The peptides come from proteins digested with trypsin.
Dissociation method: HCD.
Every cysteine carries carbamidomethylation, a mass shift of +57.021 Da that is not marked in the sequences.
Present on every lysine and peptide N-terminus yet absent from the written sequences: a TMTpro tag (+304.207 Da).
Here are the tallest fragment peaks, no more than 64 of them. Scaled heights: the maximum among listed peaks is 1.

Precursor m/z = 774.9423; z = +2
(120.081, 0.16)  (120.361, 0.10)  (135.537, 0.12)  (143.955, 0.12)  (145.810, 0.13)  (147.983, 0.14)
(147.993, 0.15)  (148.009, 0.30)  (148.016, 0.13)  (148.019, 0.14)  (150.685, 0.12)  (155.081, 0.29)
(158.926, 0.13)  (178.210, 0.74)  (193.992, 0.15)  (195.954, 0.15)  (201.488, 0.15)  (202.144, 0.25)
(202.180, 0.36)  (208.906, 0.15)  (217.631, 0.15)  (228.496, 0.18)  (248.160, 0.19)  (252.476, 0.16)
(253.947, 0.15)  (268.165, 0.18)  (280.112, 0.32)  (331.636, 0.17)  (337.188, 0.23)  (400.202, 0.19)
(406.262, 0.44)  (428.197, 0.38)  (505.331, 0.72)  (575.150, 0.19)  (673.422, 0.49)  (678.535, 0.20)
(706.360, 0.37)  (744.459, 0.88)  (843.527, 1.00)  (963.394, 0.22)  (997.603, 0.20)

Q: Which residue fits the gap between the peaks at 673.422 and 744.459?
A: The separation is 71.037, consistent with alanine (A) at residue mass 71.037.

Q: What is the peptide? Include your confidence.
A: TVPAAVPGICFL
Estimated probability: 0.99

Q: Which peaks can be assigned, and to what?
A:
120.08	F immonium
268.17	VPA internal
406.26	b1+
428.20	PGIC internal
505.33	b2+
673.42	b4+
706.36	y6+
744.46	b5+
843.53	b6+
997.60	b8+

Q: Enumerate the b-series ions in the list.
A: b1, b2, b4, b5, b6 and b8.

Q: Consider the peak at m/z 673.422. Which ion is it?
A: At m/z 673.422 the ion is b4+, which denotes the first 4 residues (TVPA), charge 1+.

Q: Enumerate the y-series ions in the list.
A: y6.

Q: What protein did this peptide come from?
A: Fructose-bisphosphate aldolase B (Aldob, Q91Y97), residues 260 to 271.